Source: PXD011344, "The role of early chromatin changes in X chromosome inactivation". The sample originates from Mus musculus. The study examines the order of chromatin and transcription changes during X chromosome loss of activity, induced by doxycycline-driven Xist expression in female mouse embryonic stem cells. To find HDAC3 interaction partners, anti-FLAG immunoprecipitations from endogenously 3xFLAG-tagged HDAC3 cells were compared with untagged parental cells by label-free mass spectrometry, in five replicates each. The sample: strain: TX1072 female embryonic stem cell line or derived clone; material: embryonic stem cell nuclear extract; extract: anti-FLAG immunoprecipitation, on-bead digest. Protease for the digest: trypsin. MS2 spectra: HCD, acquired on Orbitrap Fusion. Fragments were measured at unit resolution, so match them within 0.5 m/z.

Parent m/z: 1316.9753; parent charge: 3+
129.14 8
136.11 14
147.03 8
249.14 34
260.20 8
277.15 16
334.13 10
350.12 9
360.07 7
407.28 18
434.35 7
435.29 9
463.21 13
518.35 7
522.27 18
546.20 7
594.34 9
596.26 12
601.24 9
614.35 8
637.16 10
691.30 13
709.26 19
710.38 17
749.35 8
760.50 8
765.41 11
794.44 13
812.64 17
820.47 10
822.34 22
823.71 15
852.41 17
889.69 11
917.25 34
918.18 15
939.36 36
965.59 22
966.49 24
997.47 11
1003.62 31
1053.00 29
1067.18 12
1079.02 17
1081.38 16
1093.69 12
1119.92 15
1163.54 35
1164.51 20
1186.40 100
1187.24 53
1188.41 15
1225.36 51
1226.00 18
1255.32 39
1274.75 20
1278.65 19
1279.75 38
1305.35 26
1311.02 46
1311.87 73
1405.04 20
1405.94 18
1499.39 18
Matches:
  IYGEMDIMSTATQHPAVVGDSVSETQHVLSKDDFLK | confident
Modified residues: none
Molecular formula: C171H270N44O59S2
Calculated monoisotopic mass: 3947.8921 Da
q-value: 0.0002
Protein: Signal-induced proliferation-associated 1-like protein 2 (Sipa1l2, Q80TE4)
Taxon: Mus musculus
Precursor neutral mass: 3947.904 Da
Order not shown by the fragments: M8-T10, A11-H14, P15-V17, V18-D20, S21-Q26, H27-V28
Fragment assignments: {"129.14": "y1-H2O", "136.11": "imm Y", "147.03": "y1", "249.14": "a2", "260.20": "y2", "277.15": "b2", "334.13": "b3", "407.28": "y3", "463.21": "b4", "522.27": "y4", "594.34": "b5", "601.24": "y10++", "637.16": "y5", "691.30": "b6-H2O", "709.26": "b6", "765.41": "y6", "822.34": "b7", "852.41": "y7", "917.25": "y16++", "965.59": "y8", "1053.00": "y19++", "1186.40": "y22++", "1225.36": "y34+++", "1279.75": "y35+++", "1405.04": "y26++"}